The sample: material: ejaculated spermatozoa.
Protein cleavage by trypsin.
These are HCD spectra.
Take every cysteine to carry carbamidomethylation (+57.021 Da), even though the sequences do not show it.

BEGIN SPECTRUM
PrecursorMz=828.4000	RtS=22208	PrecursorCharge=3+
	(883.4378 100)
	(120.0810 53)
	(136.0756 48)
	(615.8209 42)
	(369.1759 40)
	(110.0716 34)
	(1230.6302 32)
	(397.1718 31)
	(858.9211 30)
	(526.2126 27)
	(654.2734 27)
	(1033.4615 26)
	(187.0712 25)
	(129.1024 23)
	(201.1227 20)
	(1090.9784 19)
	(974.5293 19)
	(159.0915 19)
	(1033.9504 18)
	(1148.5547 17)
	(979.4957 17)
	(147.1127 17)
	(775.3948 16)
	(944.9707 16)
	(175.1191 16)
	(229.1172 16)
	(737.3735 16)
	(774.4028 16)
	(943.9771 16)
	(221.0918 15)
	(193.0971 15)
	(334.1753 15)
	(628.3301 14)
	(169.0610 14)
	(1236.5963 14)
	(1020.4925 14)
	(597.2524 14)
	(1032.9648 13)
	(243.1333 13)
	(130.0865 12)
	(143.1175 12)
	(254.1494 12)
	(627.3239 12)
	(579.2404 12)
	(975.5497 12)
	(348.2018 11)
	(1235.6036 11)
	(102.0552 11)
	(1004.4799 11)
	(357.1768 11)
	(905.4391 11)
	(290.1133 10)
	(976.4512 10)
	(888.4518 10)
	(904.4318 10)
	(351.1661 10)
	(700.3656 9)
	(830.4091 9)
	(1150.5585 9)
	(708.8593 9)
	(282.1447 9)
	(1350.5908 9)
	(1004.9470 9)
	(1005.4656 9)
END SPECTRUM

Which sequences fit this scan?
1. (-17.03)-QGDLEAGLGWGWPLHPGSNQGAPR (0.98)

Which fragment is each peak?
102.06  immonium E
110.07  immonium H
159.09  immonium W
169.06  b2
175.12  y1
201.12  DL-CO internal
229.12  DL internal
243.13  LE internal
348.20  PLH internal
369.18  a4
397.17  b4
526.21  b5
579.24  b6-H2O
597.25  b6
615.82  y12++
654.27  b7
708.86  y13++
737.37  y14++
830.41  y15++
858.92  y16++
883.44  y9
943.98  y18++
979.50  y19++
1020.49  y10
1230.63  y12

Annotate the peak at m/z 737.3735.
The annotation at m/z 737.3735 is y14++, which stands for the last 14 residues (GWPLHPGSNQGAPR), charge 2+.

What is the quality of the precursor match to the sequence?
Against the calculated m/z of 828.3999, the error is +0.1 ppm.